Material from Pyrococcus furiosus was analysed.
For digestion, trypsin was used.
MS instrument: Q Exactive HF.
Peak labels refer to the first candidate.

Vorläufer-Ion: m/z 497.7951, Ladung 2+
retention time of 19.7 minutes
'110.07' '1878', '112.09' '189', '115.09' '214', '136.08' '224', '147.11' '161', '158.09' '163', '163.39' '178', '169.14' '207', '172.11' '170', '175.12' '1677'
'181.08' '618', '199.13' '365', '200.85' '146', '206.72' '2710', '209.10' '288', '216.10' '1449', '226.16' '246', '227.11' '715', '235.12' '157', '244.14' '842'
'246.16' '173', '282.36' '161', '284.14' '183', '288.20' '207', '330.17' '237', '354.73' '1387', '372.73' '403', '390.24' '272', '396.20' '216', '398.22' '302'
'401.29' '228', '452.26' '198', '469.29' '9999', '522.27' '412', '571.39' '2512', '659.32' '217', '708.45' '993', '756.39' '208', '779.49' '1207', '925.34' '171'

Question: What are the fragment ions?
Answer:
* 175.12 = y1+ +R
* 288.20 = y2+ +I
* 401.29 = y3+ +I
* 571.39 = y5+ +GI
* 708.45 = y6+ +H
* 354.73 = y6++
* 779.49 = y7+ +A
* 390.24 = y7++
* 216.10 = b2+ +SQ
* 158.09 = y1-NH3+
* 110.07 = H immonium
* 112.09 = R-NH3 immonium

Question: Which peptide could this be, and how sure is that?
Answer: SQAHGIIIR
Match confidence: very strong